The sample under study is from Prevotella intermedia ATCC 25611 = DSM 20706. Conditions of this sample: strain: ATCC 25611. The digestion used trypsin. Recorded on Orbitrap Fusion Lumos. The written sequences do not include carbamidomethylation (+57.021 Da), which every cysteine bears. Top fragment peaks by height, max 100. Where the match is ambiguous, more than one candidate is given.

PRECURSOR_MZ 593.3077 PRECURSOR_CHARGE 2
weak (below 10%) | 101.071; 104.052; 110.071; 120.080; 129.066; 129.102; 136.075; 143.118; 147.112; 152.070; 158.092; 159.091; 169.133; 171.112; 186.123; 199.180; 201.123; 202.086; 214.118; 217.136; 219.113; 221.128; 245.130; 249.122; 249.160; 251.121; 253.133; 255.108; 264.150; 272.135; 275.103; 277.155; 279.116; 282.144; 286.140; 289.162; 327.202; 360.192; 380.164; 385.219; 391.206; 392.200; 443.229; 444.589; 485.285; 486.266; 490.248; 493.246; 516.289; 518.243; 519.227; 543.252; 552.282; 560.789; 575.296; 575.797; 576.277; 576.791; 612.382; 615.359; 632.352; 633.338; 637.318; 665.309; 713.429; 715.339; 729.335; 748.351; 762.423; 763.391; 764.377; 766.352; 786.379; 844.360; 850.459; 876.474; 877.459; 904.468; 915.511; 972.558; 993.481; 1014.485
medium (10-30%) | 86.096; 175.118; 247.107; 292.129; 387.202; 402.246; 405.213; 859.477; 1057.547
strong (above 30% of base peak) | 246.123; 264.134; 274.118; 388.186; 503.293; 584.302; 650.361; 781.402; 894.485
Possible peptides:
  QYLMFTLNR (99%)
Molecular formula: C54H84N14O14S; Mass error: -0.3 ppm; Matched intensity: 80%; Bond coverage: 8 of 8; Precursor neutral mass: 1184.601 Da; Order taken from the database: none
Assigned peaks:
| m/z | ion |
|---|---|
| 650.361 | y5 |
| 781.402 | y6 |
| 894.485 | y7 |
| 584.302 | precursor-H2O 2+ |
| 503.293 | y4 |
| 264.134 | a2 |
| 388.186 | b3-NH3 |
| 274.118 | b2-H2O |
| 86.096 | imm. L/I |
| 292.129 | b2 |
| 405.213 | b3 |
| 387.202 | b3-H2O |
| 175.118 | y1 |
| 1057.547 | y8 |
| 402.246 | y3 |
| 136.075 | imm. Y |
| 104.052 | imm. M |
| 289.162 | y2 |
| 101.071 | a1 |
| 632.352 | y5-H2O |
| 518.243 | b4-H2O |
| 251.121 | int. MF-CO |
| 272.135 | y2-NH3 |
| 217.136 | int. LM-CO |
| 275.103 | b2-NH3 |
| 764.377 | y6-NH3 |
| 120.080 | imm. F |
| 385.219 | y3-NH3 |
| 519.227 | b4-NH3 |
| 633.338 | y5-NH3 |
| 877.459 | y7-NH3 |
| 245.130 | int. LM |
| 763.391 | y6-H2O |
| 486.266 | y4-NH3 |
| 249.160 | int. YL-CO |
| 249.122 | int. FT |
| 221.128 | int. FT-CO |
| 876.474 | y7-H2O |
| 392.200 | int. LMF |
| 279.116 | int. MF |
| 277.155 | int. YL |
| 485.285 | y4-H2O |
| 391.206 | y6 2+ |
| 380.164 | int. MFT |
| 665.309 | b5-H2O |
| 158.092 | y1-NH3 |
| 766.352 | b6-H2O |
| 493.246 | int. LMFT |
| 993.481 | b8-H2O |